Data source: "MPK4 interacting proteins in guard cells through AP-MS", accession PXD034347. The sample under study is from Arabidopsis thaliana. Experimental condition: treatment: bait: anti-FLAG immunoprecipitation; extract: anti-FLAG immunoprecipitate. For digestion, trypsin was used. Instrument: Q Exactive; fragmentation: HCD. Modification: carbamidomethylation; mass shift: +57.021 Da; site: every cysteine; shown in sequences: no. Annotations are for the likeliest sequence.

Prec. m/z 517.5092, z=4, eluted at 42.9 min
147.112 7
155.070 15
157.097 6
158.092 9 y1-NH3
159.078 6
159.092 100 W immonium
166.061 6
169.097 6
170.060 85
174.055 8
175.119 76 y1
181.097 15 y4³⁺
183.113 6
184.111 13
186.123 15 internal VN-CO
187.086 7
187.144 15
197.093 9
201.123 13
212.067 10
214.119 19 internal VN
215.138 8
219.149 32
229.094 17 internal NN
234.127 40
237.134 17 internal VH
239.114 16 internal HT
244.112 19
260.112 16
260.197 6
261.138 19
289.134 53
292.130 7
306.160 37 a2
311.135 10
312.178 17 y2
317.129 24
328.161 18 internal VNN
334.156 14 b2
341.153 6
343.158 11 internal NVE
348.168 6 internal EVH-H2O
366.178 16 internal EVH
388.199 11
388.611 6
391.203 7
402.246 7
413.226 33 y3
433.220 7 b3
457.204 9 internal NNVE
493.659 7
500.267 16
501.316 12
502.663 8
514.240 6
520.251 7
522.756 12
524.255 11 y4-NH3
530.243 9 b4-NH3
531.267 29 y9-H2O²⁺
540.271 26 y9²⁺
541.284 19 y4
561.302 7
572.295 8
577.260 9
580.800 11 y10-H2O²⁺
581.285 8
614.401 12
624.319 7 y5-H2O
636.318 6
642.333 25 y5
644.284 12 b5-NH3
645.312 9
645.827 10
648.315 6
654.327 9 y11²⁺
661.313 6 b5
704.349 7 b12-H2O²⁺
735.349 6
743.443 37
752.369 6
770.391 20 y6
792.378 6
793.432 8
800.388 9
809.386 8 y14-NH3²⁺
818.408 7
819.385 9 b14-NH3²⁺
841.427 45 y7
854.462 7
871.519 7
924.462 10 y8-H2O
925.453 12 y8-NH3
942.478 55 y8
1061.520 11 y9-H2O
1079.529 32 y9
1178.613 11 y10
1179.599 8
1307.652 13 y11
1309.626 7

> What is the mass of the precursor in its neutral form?
It comes to 2066.008 Da, via (m/z − 1.00728) × 4.

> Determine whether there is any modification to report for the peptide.
No, none.

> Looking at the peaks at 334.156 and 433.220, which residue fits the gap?
For a gap of 99.064, the match is valine (V), with residue mass 99.068.

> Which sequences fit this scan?
WFVNNVEVHTAQTQTHR (99%)

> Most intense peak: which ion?
The annotation at m/z 159.092 is W immonium, which stands for the immonium ion of tryptophan.

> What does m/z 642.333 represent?
You are looking at y5 at m/z 642.333, which corresponds to the last 5 residues (TQTHR), charge 1+.

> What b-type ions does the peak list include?
b2, b3 and b5.